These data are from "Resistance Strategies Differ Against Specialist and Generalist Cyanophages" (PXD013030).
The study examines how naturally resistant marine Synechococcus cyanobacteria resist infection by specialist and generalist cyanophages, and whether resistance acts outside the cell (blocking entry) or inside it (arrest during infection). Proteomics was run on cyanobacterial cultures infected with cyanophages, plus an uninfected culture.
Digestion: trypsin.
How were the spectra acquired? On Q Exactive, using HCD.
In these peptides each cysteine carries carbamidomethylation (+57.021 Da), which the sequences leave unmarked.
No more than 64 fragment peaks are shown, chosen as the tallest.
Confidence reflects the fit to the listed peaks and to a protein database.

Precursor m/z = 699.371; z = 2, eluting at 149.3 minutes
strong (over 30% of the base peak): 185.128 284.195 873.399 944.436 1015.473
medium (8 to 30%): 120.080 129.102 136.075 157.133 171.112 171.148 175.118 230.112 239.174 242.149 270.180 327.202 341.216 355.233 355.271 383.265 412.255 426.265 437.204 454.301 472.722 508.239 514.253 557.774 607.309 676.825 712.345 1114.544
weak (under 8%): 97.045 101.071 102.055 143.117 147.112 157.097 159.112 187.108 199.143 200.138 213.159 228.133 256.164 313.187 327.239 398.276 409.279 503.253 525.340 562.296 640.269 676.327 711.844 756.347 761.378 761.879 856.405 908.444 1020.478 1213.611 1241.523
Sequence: LAVVAAPFDHMAR
Reliability: 0.99
Alternative assignments: none
Modifications: none | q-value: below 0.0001 | Residues the ladder does not order: L1-A2, P7-D9, H10-A12
Peak labels:
175.12,y1
514.25,y4
873.40,y7
437.20,y7(2+)
944.44,y8
472.72,y8(2+)
1015.47,y9
508.24,y9(2+)
1114.54,y10
557.77,y10(2+)
1213.61,y11
607.31,y11(2+)
185.13,b2
284.20,b3
383.27,b4
454.30,b5
525.34,b6
157.13,a2
355.27,a4
143.12,internal AV-CO
171.11,internal AV
171.15,internal VV-CO
199.14,internal VV
242.15,internal VAA
270.18,internal AVV
341.22,internal AVVA
120.08,imm(F)